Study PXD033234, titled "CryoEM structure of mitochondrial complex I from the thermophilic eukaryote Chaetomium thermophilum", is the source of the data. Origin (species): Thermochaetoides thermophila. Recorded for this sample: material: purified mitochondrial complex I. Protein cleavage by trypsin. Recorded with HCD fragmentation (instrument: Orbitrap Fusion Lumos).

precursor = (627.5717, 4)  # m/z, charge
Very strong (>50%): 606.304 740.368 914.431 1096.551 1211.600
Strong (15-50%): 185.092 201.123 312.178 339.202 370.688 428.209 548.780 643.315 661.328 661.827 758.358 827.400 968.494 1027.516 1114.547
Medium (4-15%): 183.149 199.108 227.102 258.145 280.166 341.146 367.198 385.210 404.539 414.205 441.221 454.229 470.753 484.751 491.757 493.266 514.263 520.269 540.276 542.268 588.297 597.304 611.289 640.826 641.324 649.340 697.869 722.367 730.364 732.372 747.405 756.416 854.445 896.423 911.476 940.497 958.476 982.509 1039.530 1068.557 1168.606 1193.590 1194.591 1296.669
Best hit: SIGGPENRFPIQPSISSPTTEHR
Confidence: firm
Modified residues: none | Chemical formula: C108H171N33O36 | Mass error: +0.5 ppm | Matched intensity: 66% | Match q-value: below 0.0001 | Protein's organism: Chaetomium thermophilum
Fragment assignments: y8 at 914.431 | y11 at 1211.600 | y6 at 740.368 | y11^2+ at 606.304 | b2 at 201.123 | y7 at 827.400 | y6^2+ at 370.688 | y9 at 1027.516 | y2 at 312.178 | y12-NH3^2+ at 661.827 | internal PS at 185.092 | y10 at 1114.547 | y12-H2O^2+ at 661.328 | y5 at 643.315 | internal PIQ at 339.202 | y11-H2O^2+ at 597.304 | b12 at 1296.669 | b11 at 1168.606 | y4 at 542.268 | y7^2+ at 414.205 | y8-H2O at 896.423 | y18-H2O^2+ at 1039.530 | y3 at 441.221 | y11^3+ at 404.539 | internal PSIS at 385.210 | b3 at 258.145 | internal PEN at 341.146 | y9^2+ at 514.263 | internal PE at 227.102 | b14-NH3^2+ at 732.372 | y11-H2O M+1 at 1194.591 | internal PT at 199.108 | b9 at 958.476 | y11-H2O at 1193.590